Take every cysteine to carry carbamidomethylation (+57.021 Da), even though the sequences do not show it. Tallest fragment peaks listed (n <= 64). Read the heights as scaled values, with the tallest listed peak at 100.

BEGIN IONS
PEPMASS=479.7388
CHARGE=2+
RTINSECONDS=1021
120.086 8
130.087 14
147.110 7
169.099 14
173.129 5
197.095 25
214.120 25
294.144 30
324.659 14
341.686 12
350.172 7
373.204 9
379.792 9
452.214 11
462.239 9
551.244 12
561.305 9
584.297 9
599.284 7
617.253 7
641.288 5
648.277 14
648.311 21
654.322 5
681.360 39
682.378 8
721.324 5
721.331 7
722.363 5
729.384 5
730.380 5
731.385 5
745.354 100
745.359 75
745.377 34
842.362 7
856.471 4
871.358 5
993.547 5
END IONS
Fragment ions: 147.110 y1 +K | 294.144 y2 +M(ox) | 551.244 y5 +AAD | 648.311 y6 +P | 324.659 y6++ | 745.354 y7 +P | 214.120 b2 +VN | 130.087 y1-NH3 | 681.360 y7-CH4SO | 842.362 y8-NH3 | 197.095 b2-NH3 | 462.239 b5-NH3 | 452.214 int PPAAD
Best hit: VNPPAADM(ox)K
Estimated confidence: firm, 98%
Modified residues: oxidation on M8
Theoretical neutral mass: 957.4590 Da
Intensity explained: 53%
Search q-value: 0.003
Protein: GLIPR1L1 isoform 4 (GLIPR1L1, A0A6D2WJT7)
Observed mass: 957.463 Da

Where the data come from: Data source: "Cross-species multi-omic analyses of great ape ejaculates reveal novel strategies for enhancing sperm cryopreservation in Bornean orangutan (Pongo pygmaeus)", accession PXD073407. Species in the dataset: Pan troglodytes and Pongo pygmaeus. Sample details: material: sperm cells. The digestion used trypsin. Data acquired on Orbitrap Fusion.